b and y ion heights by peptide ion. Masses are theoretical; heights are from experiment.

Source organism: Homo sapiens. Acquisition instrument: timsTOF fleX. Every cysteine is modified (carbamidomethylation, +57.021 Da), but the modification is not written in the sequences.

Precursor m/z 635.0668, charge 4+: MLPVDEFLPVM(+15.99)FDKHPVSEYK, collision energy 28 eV
(310.176,54) y2
(430.219,13) y7++
(526.251,49) y4
(625.314,39) y10++
(625.319,97) y5
(698.832,71) y11++
(722.372,23) y6
(748.366,56) y12++
(796.893,100) y13++
(832.391,39) b7
(839.915,58) b14++
(853.435,39) y14++
(859.431,56) y7
(926.969,47) y15++
(945.475,38) b8
(1049.004,40) y17++
(1050.021,33) b18++
(1098.538,26) y18++

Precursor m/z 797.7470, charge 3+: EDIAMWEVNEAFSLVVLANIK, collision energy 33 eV
(429.198,67) b4
(552.345,92) y10++
(657.429,34) y6
(746.318,84) b6
(756.498,51) y7
(869.582,80) y8
(875.360,90) b7
(956.614,23) y9
(974.429,38) b8
(1103.682,100) y10
(1303.762,41) y12

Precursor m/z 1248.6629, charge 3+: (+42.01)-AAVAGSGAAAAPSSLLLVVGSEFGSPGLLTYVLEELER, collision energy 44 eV
(355.198,100) b4
(412.219,60) b5
(546.288,80) y4
(627.310,60) b8
(698.347,63) b9
(766.422,54) y13++
(769.384,75) b10
(788.415,11) y6
(840.421,68) b11
(887.483,12) y7
(1048.531,72) y19++
(1264.678,11) y10
(1452.784,40) y27++
(1523.821,85) y29++
(1531.837,28) y13
(1623.369,93) y32++